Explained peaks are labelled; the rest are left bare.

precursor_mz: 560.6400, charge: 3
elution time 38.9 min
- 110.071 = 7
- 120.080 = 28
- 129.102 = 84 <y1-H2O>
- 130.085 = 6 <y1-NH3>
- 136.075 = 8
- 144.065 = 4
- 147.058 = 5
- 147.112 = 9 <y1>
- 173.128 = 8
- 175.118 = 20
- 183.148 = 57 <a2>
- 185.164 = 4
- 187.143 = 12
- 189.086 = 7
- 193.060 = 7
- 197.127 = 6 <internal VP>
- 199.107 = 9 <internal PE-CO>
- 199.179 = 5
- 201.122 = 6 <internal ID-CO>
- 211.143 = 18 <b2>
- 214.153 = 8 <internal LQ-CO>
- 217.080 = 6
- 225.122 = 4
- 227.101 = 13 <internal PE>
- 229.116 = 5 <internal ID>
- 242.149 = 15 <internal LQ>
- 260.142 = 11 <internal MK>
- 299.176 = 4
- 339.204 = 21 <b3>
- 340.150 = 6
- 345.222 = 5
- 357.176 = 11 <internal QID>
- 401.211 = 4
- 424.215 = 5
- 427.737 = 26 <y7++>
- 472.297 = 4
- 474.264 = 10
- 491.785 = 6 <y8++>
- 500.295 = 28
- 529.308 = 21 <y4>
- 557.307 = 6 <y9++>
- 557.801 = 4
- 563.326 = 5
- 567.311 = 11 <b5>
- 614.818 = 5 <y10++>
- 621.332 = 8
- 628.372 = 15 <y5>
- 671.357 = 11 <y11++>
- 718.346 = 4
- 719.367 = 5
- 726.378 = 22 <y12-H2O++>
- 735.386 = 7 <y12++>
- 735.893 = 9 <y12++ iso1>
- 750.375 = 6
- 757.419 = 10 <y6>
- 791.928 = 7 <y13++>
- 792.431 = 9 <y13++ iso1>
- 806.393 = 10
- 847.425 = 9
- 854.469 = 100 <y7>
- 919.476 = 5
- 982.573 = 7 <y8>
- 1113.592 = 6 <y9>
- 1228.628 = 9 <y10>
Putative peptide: PLQIDMKPEVPREK
Confidence in the match: almost certain, 99%
Modifications: none
Formula: C74H126N20O22S
Precursor mass error: -5.6 ppm
Bonds covered: 11 of 13
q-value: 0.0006
Source protein: La-related protein 1 (LARP1, Q6PKG0)
Protein positions: 254-267
Species: Homo sapiens
Measured neutral mass: 1678.898 Da
Termini: one end was not made by the enzyme
Order not fixed by the main ion series: P11-E13

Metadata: The origin of the sample is Homo sapiens. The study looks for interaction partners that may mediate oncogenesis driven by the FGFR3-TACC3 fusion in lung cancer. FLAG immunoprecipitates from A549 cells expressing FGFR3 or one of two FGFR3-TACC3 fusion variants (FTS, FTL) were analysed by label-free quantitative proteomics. Digestion enzyme: trypsin. MS2 spectra: HCD, acquired on Orbitrap Exploris 480.